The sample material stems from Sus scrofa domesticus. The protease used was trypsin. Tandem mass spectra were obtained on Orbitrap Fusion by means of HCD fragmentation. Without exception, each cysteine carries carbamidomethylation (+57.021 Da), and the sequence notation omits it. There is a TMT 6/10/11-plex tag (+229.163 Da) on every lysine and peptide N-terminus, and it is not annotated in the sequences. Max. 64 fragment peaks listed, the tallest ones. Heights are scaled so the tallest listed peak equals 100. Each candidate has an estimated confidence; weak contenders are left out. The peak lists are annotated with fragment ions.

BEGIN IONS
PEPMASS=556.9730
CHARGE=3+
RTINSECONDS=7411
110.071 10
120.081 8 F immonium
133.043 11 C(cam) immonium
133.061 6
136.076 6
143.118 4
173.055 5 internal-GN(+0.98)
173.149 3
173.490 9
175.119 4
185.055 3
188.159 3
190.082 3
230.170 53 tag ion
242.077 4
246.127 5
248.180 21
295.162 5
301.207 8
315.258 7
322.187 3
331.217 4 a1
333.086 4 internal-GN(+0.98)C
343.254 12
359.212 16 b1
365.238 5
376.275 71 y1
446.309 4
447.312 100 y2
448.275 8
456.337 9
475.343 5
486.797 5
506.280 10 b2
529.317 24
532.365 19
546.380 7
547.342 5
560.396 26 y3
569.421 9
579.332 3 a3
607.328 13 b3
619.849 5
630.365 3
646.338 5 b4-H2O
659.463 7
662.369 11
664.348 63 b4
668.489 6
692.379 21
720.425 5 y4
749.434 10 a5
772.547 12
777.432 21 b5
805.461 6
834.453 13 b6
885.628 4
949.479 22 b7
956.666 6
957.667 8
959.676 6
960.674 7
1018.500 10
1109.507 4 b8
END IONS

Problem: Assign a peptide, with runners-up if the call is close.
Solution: EFTGLGN(+0.98)CLAK
Confidence: almost certain